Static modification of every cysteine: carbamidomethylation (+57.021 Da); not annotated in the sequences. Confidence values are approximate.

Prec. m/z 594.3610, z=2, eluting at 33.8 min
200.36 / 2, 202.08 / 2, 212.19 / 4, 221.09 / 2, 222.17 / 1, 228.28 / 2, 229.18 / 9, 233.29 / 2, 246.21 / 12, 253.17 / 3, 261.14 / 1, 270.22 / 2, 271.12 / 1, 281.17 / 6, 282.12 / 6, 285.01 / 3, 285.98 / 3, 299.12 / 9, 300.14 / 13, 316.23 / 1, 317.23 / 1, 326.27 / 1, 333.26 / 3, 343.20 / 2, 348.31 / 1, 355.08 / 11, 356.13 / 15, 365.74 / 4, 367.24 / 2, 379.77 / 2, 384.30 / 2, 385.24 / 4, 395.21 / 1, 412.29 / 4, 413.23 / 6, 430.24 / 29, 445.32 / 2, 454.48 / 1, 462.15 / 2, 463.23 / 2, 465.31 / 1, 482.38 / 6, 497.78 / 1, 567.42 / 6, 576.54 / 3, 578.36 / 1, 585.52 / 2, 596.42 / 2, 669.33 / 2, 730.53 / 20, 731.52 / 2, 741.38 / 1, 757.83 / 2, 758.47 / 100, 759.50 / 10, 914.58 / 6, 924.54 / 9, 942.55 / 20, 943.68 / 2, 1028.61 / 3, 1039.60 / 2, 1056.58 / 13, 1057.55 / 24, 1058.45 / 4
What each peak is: y2 (246.21) | y3 (333.26) | y4 (430.24) | b2 (270.22) | b4 (482.38) | b6 (758.47) | b8 (942.55) | b9 (1056.58) | y2-NH3 (229.18) | y4-H2O (412.29) | y4-NH3 (413.23) | y9-NH3 (1057.55) | b2-NH3 (253.17) | b8-H2O (924.54) | a5 (567.42) | a6 (730.53) | a8 (914.58) | a9 (1028.61) | b6 13C (759.50) | b8 13C (943.68) | y9-NH3 13C (1058.45)
Possible peptides: {"IRVLLYPSNI": "near certain"}
Chemical formula: C56H94N14O14 | Theoretical neutral mass: 1186.7074 Da | Precursor error: +0.0 ppm | Share of listed intensity explained: 69% | Bonds covered: 6 of 9 | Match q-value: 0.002 | Measured neutral mass: 1186.707 Da

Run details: Species sampled: Caenorhabditis elegans. Recorded for this sample: strain: N2; genotype: wild type; material: whole worms; time: young adult; extract: amyloid enrichment (water-recovered, NaCl-precipitated insoluble fraction). Enzyme: trypsin. Spectra were recorded on Orbitrap Fusion Lumos using HCD fragmentation. MS2 resolution: low (0.5 m/z tolerance).